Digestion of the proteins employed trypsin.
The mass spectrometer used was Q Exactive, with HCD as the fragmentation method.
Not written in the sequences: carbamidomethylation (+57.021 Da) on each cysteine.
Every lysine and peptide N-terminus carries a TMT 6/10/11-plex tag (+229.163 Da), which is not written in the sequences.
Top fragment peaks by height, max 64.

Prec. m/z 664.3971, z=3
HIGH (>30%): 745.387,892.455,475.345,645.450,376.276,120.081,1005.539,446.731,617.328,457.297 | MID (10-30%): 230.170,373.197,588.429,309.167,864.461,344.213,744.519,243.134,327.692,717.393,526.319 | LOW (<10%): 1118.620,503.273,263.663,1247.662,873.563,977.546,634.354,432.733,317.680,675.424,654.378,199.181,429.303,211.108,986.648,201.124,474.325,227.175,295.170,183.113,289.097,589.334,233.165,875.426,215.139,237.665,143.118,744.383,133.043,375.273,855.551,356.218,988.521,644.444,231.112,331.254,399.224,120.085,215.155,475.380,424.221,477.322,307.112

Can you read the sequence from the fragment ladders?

Precursor record: m/z 664.3971 | charge 3+ | neutral mass 1990.169 Da.

y series read C-terminus first; origin at water plus a proton (19.018):
y1 376.276: +357.258 = K(+229.16)
y2 475.345: +99.069 = V
y3 588.429: +113.084 = L/I
y4 645.450: +57.021 = G
y5 744.519: +99.069 = V
y6 873.563: +129.044 = E
y7 986.648: +113.085 = L/I
The gap from the last y ion to the whole peptide (MH+) is 1004.53, which corresponds to an unread stretch

From a start of one proton (1.007), the b ions read from the N-terminal end:
b1 344.213: +343.206 = N with the terminal +229.16
b2 457.297: +113.084 = L/I
b3 617.328: +160.031 = C(+57.02)
b4 745.387: +128.059 = Q
b5 892.455: +147.068 = F
b6 1005.539: +113.084 = L/I
b7 1118.620: +113.081 = L/I
b8 1247.662: +129.042 = E

Peptide matched to the spectrum: NICQFLLEVGIVK, computed mass 1990.169 Da. The masses do not tell L from I, so that choice is not read from the ladders.

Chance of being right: 99%
Assigned peaks: 120.081 -> imm. F, 133.043 -> imm. C(cam), 199.181 -> internal LL-CO, 215.139 -> internal LE-CO, 227.175 -> internal LL, 230.170 -> tag ion, 243.134 -> internal LE, 289.097 -> internal CQ, 344.213 -> b1+, 356.218 -> internal LLE, 376.276 -> y1+, 399.224 -> internal LEVG, 429.303 -> a2+, 457.297 -> b2+, 475.345 -> y2+, 588.429 -> y3+, 589.334 -> a3+, 617.328 -> b3+, 645.450 -> y4+, 717.393 -> a4+, 744.519 -> y5+, 745.387 -> b4+, 855.551 -> y6-H2O+, 864.461 -> a5+, 873.563 -> y6+, 875.426 -> b5-NH3+, 892.455 -> b5+, 977.546 -> a6+, 986.648 -> y7+, 988.521 -> b6-NH3+, 1005.539 -> b6+, 1118.620 -> b7+, 1247.662 -> b8+